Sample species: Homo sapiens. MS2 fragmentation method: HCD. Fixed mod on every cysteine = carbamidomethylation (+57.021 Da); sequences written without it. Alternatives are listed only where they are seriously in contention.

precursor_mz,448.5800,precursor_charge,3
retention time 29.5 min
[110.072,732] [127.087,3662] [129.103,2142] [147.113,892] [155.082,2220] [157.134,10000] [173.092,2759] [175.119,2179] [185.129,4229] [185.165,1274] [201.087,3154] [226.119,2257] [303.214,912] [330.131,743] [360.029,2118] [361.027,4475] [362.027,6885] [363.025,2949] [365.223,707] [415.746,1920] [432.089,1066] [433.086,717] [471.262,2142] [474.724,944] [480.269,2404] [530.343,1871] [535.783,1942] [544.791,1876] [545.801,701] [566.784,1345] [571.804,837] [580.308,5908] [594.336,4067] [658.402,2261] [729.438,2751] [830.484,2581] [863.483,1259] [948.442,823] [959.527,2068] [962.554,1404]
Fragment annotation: 175.119 (y(1) +R); 303.214 (y(2) +K); 530.343 (y(4) +NL); 658.402 (y(5) +Q); 729.438 (y(6) +A); 365.223 (y(6) 2+); 830.484 (y(7) +T); 415.746 (y(7) 2+); 959.527 (y(8) +E); 480.269 (y(8) 2+); 544.791 (y(9) 2+ +E); 580.308 (y(10) 2+ +A); 185.129 (b(2) +AL); 471.262 (y(8)-H2O 2+); 535.783 (y(9)-H2O 2+); 157.134 (a(2)); 155.082 (internal TA-H2O); 173.092 (internal TA); 201.087 (internal AE); 330.131 (internal AEE)
Candidates:
1. ALAEETAQNLKR | 0.90
Modified residues: none | Molecular formula: C56H98N18O20 | Calculated monoisotopic mass: 1342.7205 Da | Error: -1.7 ppm | Backbone bonds with an ion: 9 of 11 | From protein: Exocyst complex component 8 (EXOC8, Q8IYI6) | Residues: 50-61 | Organism: Homo sapiens | Order not shown by the fragments: A1-L2, N9-L10